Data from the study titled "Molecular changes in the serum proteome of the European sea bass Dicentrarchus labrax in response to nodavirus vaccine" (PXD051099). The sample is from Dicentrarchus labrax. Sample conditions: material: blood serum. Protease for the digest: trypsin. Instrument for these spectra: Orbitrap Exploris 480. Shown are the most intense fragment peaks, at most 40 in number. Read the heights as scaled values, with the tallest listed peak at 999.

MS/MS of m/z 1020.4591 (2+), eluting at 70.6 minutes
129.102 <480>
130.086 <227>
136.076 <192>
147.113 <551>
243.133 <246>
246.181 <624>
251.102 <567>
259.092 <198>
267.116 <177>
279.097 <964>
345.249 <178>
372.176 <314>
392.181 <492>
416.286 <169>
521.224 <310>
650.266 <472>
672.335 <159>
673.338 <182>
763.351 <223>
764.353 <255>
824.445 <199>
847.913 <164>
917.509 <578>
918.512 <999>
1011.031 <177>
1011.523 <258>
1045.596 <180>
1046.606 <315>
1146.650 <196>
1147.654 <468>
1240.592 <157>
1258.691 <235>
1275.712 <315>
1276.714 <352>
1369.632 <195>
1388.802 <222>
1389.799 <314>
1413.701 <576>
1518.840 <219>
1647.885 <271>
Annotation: 147.11 -> y1 | 1240.59 -> y10 | 1369.63 -> y11 | 129.10 -> y1-H2O | 130.09 -> y1-NH3 | 267.12 -> a2 | 136.08 -> Imm-Y
Possible identities:
* MYYNVEYTIQETTC(+57.02)PK (possible)
Measured neutral mass: 2038.904 Da